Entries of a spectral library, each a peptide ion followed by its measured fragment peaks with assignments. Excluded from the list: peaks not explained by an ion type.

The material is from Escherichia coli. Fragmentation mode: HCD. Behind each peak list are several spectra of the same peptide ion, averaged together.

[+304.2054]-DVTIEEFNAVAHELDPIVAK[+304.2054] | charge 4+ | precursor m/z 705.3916
102.056 | 21% "Imm-E",
110.072 | 62% "Imm-H",
183.149 | 36% "int. PI-CO",
209.104 | 11% "int. AH",
211.145 | 22% "int. PI",
259.094 | 84% "int. EE",
267.109 | 7% "int. HE",
305.209 | 18% "whole tag",
420.236 | 27% "b1",
451.316 | 92% "y1",
495.219 | 18% "int. HELD",
519.307 | 23% "b2",
522.353 | 100% "y2",
602.344 | 18% "b3-H2O",
620.352 | 27% "b3",
621.426 | 61% "y3",
733.438 | 11% "b4",
815.918 | 18% "b12^2",
862.471 | 9% "b5",
880.441 | 22% "b13^2",
936.982 | 9% "b14^2",
991.513 | 25% "b6",
994.500 | 99% "b15^2",
1493.767 | 19% "b11"
Match confidence: very high, 99%

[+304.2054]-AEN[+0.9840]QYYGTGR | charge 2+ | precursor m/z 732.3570
136.076 | 53% "Imm-Y",
158.093 | 24% "y1-NH3",
175.120 | 46% "y1",
305.211 | 37% "whole tag",
376.248 | 98% "b1",
390.212 | 19% "y4",
505.292 | 26% "b2",
553.276 | 18% "y5",
620.319 | 66% "b3",
748.379 | 23% "b4",
827.371 | 17% "y7-NH3",
844.399 | 100% "y7",
959.426 | 35% "y8",
1088.471 | 28% "y9"
Match confidence: very high, 99%